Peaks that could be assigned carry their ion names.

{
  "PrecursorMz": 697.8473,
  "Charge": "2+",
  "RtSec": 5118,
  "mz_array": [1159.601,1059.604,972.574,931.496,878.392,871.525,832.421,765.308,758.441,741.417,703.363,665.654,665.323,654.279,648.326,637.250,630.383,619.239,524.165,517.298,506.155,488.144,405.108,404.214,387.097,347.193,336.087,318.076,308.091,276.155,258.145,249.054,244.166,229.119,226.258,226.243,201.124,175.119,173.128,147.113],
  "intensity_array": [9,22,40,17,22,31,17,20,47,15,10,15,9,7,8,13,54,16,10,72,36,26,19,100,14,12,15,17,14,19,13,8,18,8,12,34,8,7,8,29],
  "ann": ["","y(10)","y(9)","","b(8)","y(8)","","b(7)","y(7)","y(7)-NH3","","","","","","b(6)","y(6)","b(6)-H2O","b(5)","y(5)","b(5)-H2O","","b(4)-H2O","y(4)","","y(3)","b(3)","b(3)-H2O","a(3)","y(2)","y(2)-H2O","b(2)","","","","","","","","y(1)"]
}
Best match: C(triox)PSSTLQILGAEK
Est. probability: 85%
Runners-up: something else - 15%
Precursor error: +3.0 ppm; Intensity explained: 74%; Cleavages seen: 11 of 12; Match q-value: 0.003; Residues whose order the peaks leave open: C1-P2

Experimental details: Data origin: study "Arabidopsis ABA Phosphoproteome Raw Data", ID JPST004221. Source organism: Arabidopsis thaliana. Conditions of this sample: strain: Col-0; genotype: wild type; material: shoot; treatment: abscisic acid (ABA); dose: 50 µM; time: 90 min; extract: phosphopeptide enrichment (HAMMOC). Enzyme: trypsin. Note that the data were acquired on Q Exactive with HCD fragmentation.